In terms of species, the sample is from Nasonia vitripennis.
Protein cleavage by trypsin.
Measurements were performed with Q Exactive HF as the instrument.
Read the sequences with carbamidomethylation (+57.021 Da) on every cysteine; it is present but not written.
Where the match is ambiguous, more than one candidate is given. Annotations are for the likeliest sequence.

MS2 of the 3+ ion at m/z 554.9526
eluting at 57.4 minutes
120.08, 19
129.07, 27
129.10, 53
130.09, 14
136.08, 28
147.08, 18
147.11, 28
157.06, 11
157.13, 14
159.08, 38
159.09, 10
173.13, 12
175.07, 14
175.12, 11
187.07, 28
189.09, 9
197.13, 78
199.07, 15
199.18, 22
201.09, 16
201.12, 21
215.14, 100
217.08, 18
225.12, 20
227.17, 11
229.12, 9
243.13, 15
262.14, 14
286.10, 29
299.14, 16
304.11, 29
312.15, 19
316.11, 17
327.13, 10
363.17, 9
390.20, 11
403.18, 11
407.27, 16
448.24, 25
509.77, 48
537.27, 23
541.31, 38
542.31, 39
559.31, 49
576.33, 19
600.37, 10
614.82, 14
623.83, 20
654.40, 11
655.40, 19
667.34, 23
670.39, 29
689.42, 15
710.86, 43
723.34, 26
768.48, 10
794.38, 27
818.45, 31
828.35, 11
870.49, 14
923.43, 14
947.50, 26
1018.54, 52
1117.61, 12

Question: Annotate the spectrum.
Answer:
y1-H2O 129.10
y1-NH3 130.09
y1 147.11
a2 215.14
b2-H2O 225.12
b2 243.13
y2 262.14
internal SSE-H2O 286.10
internal SSE 304.11
b3-H2O 312.15
internal SSEV 403.18
y4 448.24
y9++ 509.77
y10++ 559.31
y5 576.33
y11-H2O++ 614.82
y11++ 623.83
y12++ 667.34
y6 689.42
y13++ 710.86
y7 818.45
y8 947.50
y9 1018.54
y10 1117.61

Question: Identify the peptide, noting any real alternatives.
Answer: {"EISSEVAEEIKSVDK": 0.99}

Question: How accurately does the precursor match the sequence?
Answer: A theoretical m/z of 554.9526 puts the error at 0.0 ppm.

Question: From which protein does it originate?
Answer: Microtubule-associated protein futsch (A0A7M7HGD8), residues 3233 to 3247 (not unique: other genes encoding it, 1).